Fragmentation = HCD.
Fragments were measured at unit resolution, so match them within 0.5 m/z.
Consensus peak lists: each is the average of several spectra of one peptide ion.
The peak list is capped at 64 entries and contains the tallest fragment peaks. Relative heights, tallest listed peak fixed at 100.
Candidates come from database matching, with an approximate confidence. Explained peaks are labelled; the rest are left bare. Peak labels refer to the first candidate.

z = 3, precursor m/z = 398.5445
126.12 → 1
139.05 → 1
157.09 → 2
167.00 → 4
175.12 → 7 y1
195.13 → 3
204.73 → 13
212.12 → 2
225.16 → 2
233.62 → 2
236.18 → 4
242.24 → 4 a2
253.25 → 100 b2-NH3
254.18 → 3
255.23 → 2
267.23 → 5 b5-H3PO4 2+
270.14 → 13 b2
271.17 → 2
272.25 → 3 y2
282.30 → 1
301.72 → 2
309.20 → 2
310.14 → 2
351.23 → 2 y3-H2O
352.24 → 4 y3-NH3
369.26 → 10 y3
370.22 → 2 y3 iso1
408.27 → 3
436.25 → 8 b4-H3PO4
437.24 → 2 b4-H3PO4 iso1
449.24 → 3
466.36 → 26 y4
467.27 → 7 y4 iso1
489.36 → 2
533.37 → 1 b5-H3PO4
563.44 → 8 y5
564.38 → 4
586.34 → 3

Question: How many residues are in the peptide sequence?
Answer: The peptide has 10 residues.

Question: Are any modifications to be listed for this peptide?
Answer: Yes, the peptide carries phosphorylation on S4.

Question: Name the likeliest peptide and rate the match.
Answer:
- RLPS(ph)PPPPPR (0.99)